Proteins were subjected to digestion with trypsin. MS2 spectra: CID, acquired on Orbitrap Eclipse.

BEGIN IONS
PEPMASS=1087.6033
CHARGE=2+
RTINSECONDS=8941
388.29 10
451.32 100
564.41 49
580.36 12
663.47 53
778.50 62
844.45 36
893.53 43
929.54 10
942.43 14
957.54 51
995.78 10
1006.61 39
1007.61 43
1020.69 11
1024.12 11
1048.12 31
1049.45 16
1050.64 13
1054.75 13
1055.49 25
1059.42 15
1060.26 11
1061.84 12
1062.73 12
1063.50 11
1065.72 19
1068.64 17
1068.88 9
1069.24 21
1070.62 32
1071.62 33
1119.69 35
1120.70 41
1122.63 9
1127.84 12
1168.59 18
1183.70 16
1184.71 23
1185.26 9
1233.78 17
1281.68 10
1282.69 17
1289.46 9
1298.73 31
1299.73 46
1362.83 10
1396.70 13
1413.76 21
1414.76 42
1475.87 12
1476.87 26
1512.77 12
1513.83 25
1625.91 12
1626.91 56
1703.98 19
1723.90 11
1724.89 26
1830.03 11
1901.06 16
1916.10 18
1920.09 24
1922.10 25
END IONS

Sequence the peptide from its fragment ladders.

The precursor sits at m/z 1087.6033 with charge 2+, so the neutral mass is 2173.192 Da.

The y series is read from the C-terminus and starts from water plus a proton (19.018):
y1 451.32: +432.30 = K(+304.21)
y2 564.41: +113.09 = L/I
y3 663.47: +99.06 = V
y4 778.50: +115.03 = D
y5 893.53: +115.03 = D
y6 1006.61: +113.08 = L/I
y7 1119.69: +113.08 = L/I
y? 1475.87: +356.18 = residues left unassigned
Between the last y ion and the whole peptide (MH+): 698.33 = residues left unassigned

From a start of one proton (1.007), the b ions read from the N-terminal end:
b? 942.43: +941.42 = residues left unassigned
b? 1168.59: +226.16 = a mass that would fit L/I + L/I
b? 1281.68: +113.09 = L/I
b? 1396.70: +115.02 = D

Across the two ladders, b 942.43 to the complement of y 1475.87: 243.09 = a gap that could be D + Q, or E + N, or G + W
Across the two ladders, b 942.43 to the complement of y 1119.69: 113.09 = L/I

From these steps alone: <gap 698.33><gap 243.09>LLLDDVLK[+304.2071]. I and L are not distinguished.

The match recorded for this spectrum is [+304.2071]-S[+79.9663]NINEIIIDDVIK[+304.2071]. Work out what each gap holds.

- [+304.2071]-S[+79.9663]NI: calculated 698.332, observed 698.33
- NE: calculated 243.086, observed 243.09
The whole peptide comes to 2173.189 Da, against 2173.192 measured.

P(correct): 0.99
Fragment assignments:
y1 451.32
y2 564.41
y3 663.47
y4 778.50
b5-H3PO4 844.45
y5 893.53
b5 942.43
b6-H3PO4 957.54
y6 1006.61
y6 isotope 1007.61
b7-H3PO4 1070.62
b7-H3PO4 isotope 1071.62
y7 1119.69
y7 isotope 1120.70
b7 1168.59
b8-H3PO4 1183.70
b8-H3PO4 isotope 1184.71
b8 1281.68
b9-H3PO4 1298.73
b9-H3PO4 isotope 1299.73
b9 1396.70
b10-H3PO4 1413.76
y10 1475.87
b12-H3PO4 1625.91
b12 1723.90